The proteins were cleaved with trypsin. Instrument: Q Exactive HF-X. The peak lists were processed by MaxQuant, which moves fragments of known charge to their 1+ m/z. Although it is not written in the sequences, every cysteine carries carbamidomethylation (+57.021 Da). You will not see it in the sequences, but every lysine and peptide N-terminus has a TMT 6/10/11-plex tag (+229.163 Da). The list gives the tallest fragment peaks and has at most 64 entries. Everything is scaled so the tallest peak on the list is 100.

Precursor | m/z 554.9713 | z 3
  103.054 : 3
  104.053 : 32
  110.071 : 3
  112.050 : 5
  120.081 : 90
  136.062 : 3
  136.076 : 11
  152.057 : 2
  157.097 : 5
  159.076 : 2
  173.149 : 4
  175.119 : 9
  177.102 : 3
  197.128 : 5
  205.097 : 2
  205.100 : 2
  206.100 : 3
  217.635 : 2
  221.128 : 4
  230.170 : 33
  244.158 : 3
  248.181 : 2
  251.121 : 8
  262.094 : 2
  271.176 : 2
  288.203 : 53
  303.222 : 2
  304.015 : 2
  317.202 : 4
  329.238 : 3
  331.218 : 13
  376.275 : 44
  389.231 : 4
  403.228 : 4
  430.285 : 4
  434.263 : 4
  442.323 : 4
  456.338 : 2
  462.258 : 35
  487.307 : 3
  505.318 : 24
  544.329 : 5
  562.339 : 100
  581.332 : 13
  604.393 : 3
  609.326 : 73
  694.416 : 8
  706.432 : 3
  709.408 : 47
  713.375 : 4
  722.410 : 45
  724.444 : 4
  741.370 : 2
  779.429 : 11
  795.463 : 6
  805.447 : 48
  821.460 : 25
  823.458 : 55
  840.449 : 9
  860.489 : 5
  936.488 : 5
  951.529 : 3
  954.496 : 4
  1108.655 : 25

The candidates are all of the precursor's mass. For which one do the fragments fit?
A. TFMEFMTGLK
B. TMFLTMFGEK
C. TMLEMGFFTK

B; TMFLTMFGEK. b and y ions that find a matching peak: 3 for A, 11 for B and 3 for C.

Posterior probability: 99%
Fragment annotation: immonium M = 104.053, immonium F = 120.081, internal-FG-CO = 177.102, internal-FG = 205.097, whole tag = 230.170, y2-H2O²⁺ = 244.158, a1 = 303.222, b1 = 331.218, y1 = 376.275, a2 = 434.263, b2 = 462.258, y2-H2O = 487.307, y2 = 505.318, y3-H2O = 544.329, y3 = 562.339, a3 = 581.332, b3 = 609.326, a4 = 694.416, y4 = 709.408, b4 = 722.410, a5 = 795.463, b5-H2O = 805.447, b5 = 823.458, y5 = 840.449, b6-H2O = 936.488, b6 = 954.496